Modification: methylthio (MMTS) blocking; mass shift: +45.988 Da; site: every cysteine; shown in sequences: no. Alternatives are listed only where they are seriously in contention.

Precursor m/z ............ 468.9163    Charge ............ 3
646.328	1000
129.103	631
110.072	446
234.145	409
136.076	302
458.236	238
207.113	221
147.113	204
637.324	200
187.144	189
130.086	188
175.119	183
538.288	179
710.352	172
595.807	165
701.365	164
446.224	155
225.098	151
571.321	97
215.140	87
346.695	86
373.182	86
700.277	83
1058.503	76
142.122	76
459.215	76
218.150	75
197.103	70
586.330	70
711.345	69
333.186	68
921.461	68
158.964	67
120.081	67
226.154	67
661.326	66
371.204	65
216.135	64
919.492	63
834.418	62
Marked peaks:
- 110.072: imm. H
- 129.103: y1-H2O
- 130.086: y1-NH3
- 147.113: y1
- 187.144: a2
- 197.103: int. SH-CO
- 215.140: b2
- 216.135: y2-H2O
- 225.098: int. SH
- 234.145: y2
- 371.204: y3
- 373.182: int. TDR
- 458.236: y4
- 538.288: y9^2
- 571.321: y5
- 595.807: y10^2
- 637.324: y11-H2O^2
- 646.328: y11^2
- 834.418: b7
Peptide call: ITDRPHNISHSK
Confidence in the match: 99%
Other possibilities: -
Modifications: none | Molecular formula: C59H97N21O19 | Mass error: +0.1 ppm | Matched intensity: 67% | Protein match: Low-affinity phosphate transporter PHO90 (PHO90, P39535) | Residues: 321-332

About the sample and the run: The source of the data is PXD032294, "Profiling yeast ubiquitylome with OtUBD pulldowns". The biological material was derived from Saccharomyces cerevisiae. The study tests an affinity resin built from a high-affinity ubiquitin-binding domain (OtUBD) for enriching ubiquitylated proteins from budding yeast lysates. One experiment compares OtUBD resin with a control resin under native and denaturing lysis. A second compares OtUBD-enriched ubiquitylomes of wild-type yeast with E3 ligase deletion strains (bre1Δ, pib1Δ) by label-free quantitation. Sample details: material: whole cell lysate, affinity pulldown eluate; medium: YPD; time: mid-exponential phase. enzyme=trypsin. The measurements were made on Q Exactive.